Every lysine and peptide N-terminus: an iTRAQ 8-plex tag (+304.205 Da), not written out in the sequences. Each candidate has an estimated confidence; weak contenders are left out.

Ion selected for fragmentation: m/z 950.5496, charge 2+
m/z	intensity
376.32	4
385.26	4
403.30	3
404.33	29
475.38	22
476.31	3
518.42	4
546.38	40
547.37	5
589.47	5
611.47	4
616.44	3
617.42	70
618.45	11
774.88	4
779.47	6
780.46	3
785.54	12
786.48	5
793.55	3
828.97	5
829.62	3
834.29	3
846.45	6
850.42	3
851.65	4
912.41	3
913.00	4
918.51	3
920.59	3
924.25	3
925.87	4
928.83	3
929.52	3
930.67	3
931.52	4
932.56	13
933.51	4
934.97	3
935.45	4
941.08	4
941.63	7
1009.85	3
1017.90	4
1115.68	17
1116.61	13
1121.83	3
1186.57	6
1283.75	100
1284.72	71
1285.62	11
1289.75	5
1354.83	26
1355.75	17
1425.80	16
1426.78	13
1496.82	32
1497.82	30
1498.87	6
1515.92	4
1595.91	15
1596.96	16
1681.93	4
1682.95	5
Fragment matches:
y3 385.26
y5 611.47
y7 779.47
y8 850.42
y11 1115.68
y13 1283.75
y14 1354.83
y15 1425.80
y16 1496.82
b1 404.33
b2 475.38
b3 546.38
b4 617.42
b6 785.54
b10 1121.83
b12 1289.75
b14 1515.92
y9-H2O 929.52
b15-NH3 1595.91
a1 376.32
a3 518.42
a4 589.47
p-H2O²⁺ 941.63
b2 iso1 476.31
b3 iso1 547.37
b4 iso1 618.45
y7 iso1 780.46
b6 iso1 786.48
y11 iso1 1116.61
y13 iso1 1284.72
y14 iso1 1355.75
y15 iso1 1426.78
y16 iso1 1497.82
b15-NH3 iso1 1596.96
Interpretation: VAAAPAPAPAPAPEPLR (0.99)
Mods: only the fixed ones
Chemical formula: C80[13C]7H142N23[15N]O23
Theoretical neutral mass: 1899.0885 Da
Precursor error: -2.0 ppm
From protein: Myosin light chain 4 (Myl4, P17209)
Residues: 15-31
Observed mass: 1899.085 Da
Order taken from the database: P5-A6, P7-P9, P11-A12, P13-E14, P15-R17

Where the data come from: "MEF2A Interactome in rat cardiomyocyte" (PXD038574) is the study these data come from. The biological source of the sample is Rattus norvegicus. Experimental condition: strain: Sprague Dawley; material: primary neonatal cardiomyocytes; treatment: anti-Flag immunoprecipitation; medium: DMEM/F12 with 10% fetal bovine serum; mixed conditions: 3 Flag-MEF2A transfected and 3 non-transfected control IPs. Proteins were subjected to digestion with trypsin. How were the spectra acquired? On Orbitrap Fusion, using CID. The fragment scans are low resolution (about ±0.5 m/z).